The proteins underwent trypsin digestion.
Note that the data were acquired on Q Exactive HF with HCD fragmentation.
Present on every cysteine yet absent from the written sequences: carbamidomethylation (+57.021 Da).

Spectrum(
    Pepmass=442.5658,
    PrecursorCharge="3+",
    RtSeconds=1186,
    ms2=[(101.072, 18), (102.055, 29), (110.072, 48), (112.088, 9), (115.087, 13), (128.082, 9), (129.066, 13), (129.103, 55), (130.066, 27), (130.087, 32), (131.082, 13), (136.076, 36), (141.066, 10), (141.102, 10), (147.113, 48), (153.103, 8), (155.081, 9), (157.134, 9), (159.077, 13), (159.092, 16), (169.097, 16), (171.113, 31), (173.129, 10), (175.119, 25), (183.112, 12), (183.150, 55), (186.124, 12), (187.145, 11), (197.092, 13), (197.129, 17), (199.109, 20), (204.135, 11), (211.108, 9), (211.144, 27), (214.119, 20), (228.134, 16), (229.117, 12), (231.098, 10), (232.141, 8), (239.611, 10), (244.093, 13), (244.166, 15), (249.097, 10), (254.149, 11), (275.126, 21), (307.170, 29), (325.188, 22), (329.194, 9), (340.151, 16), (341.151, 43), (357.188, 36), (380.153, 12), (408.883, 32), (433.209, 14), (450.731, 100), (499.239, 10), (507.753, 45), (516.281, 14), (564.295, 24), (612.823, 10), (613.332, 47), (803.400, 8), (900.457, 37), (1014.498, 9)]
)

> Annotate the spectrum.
{"y1": 147.11, "y6": 803.40, "y7": 900.46, "y7++": 450.73, "y8": 1014.50, "y8++": 507.75, "y9++": 564.30, "y10++": 612.82, "y10+++": 408.88, "b2": 199.11, "y1-H2O": 129.10, "y1-NH3": 130.09, "y8-NH3++": 499.24, "a2": 171.11, "PLN internal": 325.19, "Q immonium": 101.07, "E immonium": 102.06, "R-NH3 immonium": 112.09}

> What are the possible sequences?
TPLNPQERNEK
Chance of being right: 99%